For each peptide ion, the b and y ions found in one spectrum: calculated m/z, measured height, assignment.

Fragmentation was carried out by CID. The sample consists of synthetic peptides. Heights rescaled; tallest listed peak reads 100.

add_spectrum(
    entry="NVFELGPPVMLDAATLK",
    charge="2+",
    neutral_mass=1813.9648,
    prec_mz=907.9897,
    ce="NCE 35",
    mz=np.array([260.197,361.187,361.245,432.282,481.273,490.230,503.319,578.326,603.314,606.836,618.346,660.335,663.378,727.900,731.430,757.388,801.434,850.968,854.441,862.470,953.509,961.539,1058.591,1084.550,1155.644,1197.634,1212.666,1312.661,1325.750,1383.698,1454.735,1454.792,1555.782,1601.861,1668.867,1700.929]),
    intensity=np.array([1,5,5,1,1,10,2,6,15,1,5,25,5,3,6,6,20,5,5,16,3,3,4,3,100,3,66,3,16,1,5,5,2,1,3,1]),
    label=["y2","b3","y3","y4","y9²⁺","b4","y5","y11²⁺","b5","y12²⁺","y6","b6","y13²⁺","y14²⁺","y7","b7","y15²⁺","y16²⁺","b8","y8","b9","y9","y10","b10","y11","b11","y12","b12","y13","b13","b14","y14","b15","y15","b16","y16"]
)

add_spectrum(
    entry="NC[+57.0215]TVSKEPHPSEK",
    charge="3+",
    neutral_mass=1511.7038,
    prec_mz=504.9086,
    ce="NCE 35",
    mz=np.array([147.113,230.624,275.081,276.155,299.153,345.666,347.680,363.187,376.129,412.201,458.713,460.240,475.197,476.248,519.764,527.243,562.229,569.299,597.299,619.285,619.822,683.806,690.324,694.352,699.838,819.367,823.394,916.419,1038.521,1053.478]),
    intensity=np.array([2,1,29,5,3,5,100,1,3,3,2,57,3,5,20,16,3,22,6,5,86,19,8,17,11,35,2,1,1,1]),
    label=["y1","y4²⁺","b2","y2","y5²⁺","b6²⁺","y6²⁺","y3","b3","y7²⁺","b8²⁺","y4","b4","y8²⁺","y9²⁺","b9²⁺","b5","y10²⁺","y5","b11²⁺","y11²⁺","b12²⁺","b6","y6","y12²⁺","b7","y7","b8","y9","b9"]
)

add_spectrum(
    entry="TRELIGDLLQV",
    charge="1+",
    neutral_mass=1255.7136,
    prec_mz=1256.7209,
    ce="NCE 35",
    mz=np.array([359.229,387.199,472.313,500.283,587.340,613.367,644.361,670.388,757.445,785.415,870.529,898.499,999.572,1011.583,1139.642,1155.673]),
    intensity=np.array([1,1,1,1,1,2,1,3,1,100,1,3,1,4,11,2]),
    label=["y3","b3","y4","b4","y5","b5","y6","b6","y7","b7","y8","b8","y9","b9","b10","y10"]
)